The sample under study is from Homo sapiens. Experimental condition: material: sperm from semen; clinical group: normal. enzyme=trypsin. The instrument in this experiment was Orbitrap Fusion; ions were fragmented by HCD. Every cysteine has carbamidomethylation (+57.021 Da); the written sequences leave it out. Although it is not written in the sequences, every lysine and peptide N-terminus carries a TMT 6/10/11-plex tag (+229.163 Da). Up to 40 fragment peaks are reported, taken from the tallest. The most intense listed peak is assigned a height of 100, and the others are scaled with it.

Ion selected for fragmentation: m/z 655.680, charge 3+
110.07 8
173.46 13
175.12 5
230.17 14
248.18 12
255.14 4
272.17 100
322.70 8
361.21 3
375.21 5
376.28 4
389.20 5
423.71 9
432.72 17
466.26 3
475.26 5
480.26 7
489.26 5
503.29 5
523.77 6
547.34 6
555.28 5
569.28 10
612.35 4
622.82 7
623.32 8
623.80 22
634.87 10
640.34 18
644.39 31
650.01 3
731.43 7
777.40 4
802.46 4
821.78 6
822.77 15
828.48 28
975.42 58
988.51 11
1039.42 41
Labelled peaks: 376.28 y1 +K | 547.34 y3 +GN | 644.39 y4 +P | 322.70 y4++ | 731.43 y5 +S | 828.48 y6 +P | 988.51 y7 +C | 503.29 b2 +CL | 640.34 b3 +H | 777.40 b4 +H | 389.20 b4++ | 432.72 b5++ +S | 489.26 b6++ +I | 569.28 b7++ +C | 423.71 b5-H2O++ | 480.26 b6-H2O++ | 612.35 a3 | 650.01 prec-NH3+++ | 110.07 Imm-H | 230.17 tag ion
Possible identities:
1. CLHHSICPSPGNK: 99%
Modifications: only the fixed ones; Formula: C78[13C]8H139N23[15N]2O23S2; Monoisotopic mass: 1964.0126 Da; Intensity explained: 38%; Backbone bonds with an ion: 10 of 12; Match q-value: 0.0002; Protein: A-kinase anchor protein 4 (AKAP4, Q5JQC9); Protein's organism: Homo sapiens; Measured neutral mass: 1964.018 Da